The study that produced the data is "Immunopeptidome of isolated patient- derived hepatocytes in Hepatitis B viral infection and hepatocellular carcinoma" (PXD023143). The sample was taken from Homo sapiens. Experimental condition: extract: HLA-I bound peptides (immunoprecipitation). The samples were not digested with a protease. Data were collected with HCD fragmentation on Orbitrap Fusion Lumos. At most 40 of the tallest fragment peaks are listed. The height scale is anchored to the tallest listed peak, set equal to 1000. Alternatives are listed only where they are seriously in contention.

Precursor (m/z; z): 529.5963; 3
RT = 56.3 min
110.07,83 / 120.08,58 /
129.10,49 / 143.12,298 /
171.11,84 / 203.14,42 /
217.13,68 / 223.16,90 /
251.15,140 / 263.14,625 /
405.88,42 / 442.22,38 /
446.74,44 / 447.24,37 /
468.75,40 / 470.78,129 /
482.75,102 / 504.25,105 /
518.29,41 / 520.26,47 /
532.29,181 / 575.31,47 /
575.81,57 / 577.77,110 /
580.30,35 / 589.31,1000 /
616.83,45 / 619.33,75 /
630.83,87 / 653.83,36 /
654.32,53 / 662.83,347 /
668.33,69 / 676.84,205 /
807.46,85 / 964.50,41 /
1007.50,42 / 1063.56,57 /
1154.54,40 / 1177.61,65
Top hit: GLDSGHIRGAVNM[Oxidation]PF [0.90]
Modified residues: oxidation on M13; Chemical formula: C68H107N21O21S; Precursor mass error: -0.0 ppm; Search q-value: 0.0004; Protein match: Thiosulfate sulfurtransferase (TST, Q16762); Taxon: Homo sapiens; Order not shown by the fragments: G1-L2, D3-G9, P14-F15
Annotation: 263.14 (y2 +PF), 171.11 (b2 +GL), 447.24 (b9(2+)), 964.50 (b10 +A), 482.75 (b10(2+)), 1063.56 (b11 +V), 532.29 (b11(2+)), 1177.61 (b12 +N), 589.31 (b12(2+)), 662.83 (b13(2+) +M[Oxidation]), 580.30 (b12-H2O(2+)), 654.32 (b13-NH3(2+)), 143.12 (a2), 223.16 (int(HI-CO)), 251.15 (int(HI)), 110.07 (immonium H), 120.08 (immonium F)